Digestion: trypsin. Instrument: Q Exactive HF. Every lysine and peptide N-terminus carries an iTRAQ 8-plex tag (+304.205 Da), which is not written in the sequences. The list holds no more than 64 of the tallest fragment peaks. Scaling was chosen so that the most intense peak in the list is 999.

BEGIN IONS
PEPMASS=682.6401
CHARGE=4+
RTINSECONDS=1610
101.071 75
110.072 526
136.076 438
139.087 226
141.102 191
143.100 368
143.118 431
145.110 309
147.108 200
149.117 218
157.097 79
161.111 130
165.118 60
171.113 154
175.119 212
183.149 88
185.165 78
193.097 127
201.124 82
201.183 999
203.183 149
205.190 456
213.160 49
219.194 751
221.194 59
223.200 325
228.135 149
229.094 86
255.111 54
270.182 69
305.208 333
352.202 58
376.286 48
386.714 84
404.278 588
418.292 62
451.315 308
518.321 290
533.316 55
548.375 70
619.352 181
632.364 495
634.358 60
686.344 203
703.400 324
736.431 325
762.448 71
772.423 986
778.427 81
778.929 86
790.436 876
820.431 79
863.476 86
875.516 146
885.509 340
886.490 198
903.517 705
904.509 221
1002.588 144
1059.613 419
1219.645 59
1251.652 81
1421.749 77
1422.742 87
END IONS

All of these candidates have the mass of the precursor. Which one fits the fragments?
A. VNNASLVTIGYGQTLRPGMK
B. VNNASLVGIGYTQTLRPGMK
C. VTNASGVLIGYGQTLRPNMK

Choice B (VNNASLVGIGYTQTLRPGMK).

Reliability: secure, 99%
Ion assignments: 101.071 -> imm. Q; 136.076 -> imm. Y; 143.118 -> int. GI-CO; 157.097 -> int. VG; 171.113 -> int. GI; 185.165 -> int. LV-CO; 201.124 -> int. SL; 213.160 -> int. LV; 228.135 -> int. GIG; 229.094 -> int. NN; 270.182 -> int. LVG; 376.286 -> a1; 404.278 -> b1; 451.315 -> y1; 518.321 -> b2; 632.364 -> b3; 703.400 -> b4; 736.431 -> y4; 772.423 -> b5-H2O; 778.427 -> y11²⁺; 778.929 -> y11²⁺ iso1; 790.436 -> b5; 863.476 -> y13²⁺; 875.516 -> a6; 885.509 -> b6-H2O; 886.490 -> b6-NH3; 903.517 -> b6; 904.509 -> y14-NH3²⁺; 1002.588 -> b7; 1059.613 -> b8